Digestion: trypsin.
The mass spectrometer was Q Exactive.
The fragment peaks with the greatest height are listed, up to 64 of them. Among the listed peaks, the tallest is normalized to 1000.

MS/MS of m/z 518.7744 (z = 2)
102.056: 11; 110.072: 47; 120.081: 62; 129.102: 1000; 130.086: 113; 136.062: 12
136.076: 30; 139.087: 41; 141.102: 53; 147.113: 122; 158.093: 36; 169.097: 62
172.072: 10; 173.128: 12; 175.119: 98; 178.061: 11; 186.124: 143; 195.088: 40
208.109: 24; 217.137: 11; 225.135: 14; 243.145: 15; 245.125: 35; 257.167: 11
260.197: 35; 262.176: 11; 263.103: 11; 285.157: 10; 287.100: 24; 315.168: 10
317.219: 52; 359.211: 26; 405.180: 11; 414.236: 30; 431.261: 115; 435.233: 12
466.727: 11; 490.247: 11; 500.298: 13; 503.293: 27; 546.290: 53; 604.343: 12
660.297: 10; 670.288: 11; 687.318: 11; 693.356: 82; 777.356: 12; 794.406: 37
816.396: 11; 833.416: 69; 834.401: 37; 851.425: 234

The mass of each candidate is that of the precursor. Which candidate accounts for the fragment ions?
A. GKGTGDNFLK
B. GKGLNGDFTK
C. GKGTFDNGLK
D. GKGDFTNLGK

The answer is GKGTFDNGLK, option C.

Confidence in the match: very high
What each peak is:
y(1)-H2O 129.10
y(8) 851.43
b(2) 186.12
y(1) 147.11
y(4) 431.26
y(1)-NH3 130.09
y(6) 693.36
y(8)-H2O 833.42
imm F 120.08
b(2)-NH3 169.10
y(5) 546.29
y(3) 317.22
y(8)-NH3 834.40
y(7) 794.41
y(2) 260.20
y(4)-NH3 414.24
internal DNG 287.10
b(3) 243.15
b(3)-H2O 225.14
b(8) 777.36
internal FD 263.10
internal NG 172.07
internal NGL 285.16